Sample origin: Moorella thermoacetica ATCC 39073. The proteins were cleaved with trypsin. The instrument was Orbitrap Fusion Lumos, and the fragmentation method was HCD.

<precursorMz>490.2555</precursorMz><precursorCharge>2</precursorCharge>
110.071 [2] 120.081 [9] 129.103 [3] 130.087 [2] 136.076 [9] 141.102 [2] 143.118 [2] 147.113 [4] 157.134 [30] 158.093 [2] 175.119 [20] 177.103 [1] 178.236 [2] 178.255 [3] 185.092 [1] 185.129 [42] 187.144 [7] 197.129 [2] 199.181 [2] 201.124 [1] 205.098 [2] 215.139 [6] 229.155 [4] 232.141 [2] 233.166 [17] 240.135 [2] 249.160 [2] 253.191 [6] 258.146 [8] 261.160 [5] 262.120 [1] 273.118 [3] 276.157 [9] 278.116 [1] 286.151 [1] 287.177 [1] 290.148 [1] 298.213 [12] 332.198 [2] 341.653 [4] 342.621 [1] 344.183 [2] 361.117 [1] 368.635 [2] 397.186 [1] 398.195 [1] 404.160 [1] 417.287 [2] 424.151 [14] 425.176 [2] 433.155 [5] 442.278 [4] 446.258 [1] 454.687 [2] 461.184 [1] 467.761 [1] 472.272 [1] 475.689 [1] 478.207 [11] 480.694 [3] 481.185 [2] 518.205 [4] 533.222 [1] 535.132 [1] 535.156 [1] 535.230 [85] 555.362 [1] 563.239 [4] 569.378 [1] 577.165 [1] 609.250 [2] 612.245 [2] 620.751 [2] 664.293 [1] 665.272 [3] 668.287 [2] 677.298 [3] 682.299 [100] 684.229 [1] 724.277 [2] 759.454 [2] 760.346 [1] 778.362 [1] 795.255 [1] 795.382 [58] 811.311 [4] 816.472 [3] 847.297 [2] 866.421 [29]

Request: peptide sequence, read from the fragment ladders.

With m/z 490.2555 and charge 2+, the precursor has a neutral mass of 978.496 Da.

y ions, from the C-terminus, starting at water plus a proton (19.018):
y1 175.119: +156.101 = R
y2 290.148: +115.029 = D
y4 478.207: +188.059 = a gap that fits G + M (order open)
y5 535.230: +57.023 = G
y6 682.299: +147.069 = F
y7 795.382: +113.083 = L/I
y8 866.421: +71.039 = A
Beyond the last y ion, up to the whole peptide (MH+): 113.08 = L/I

Reading from the N-terminal end, the b series starts at a proton (1.007):
b2 185.129: +184.122 = a gap that fits A + L/I (order open)
b3 298.213: +113.084 = L/I

That gives LALFG<188.059>DR; these steps do not settle the rest. Any L could be I.

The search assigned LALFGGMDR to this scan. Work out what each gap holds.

The gap of 188.059 is GM, calculated 188.062.
Calculated mass 978.496 Da; observed 978.496 Da.

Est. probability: 99%
Explained peaks:
  120.08 imm. F
  157.13 a2+
  158.09 y1-NH3+
  175.12 y1+
  177.10 internal FG-CO
  185.13 b2+
  205.10 internal FG
  233.17 internal LF-CO
  261.16 internal LF
  262.12 internal FGG
  273.12 y2-NH3+
  290.15 y2+
  298.21 b3+
  332.20 internal ALF
  341.65 y6++
  361.12 internal GGMD
  398.20 y7++
  404.16 y3-NH3+
  461.18 y4-NH3+
  478.21 y4+
  518.21 y5-NH3+
  535.23 y5+
  664.29 y6-H2O+
  665.27 y6-NH3+
  682.30 y6+
  778.36 y7-NH3+
  795.38 y7+
  866.42 y8+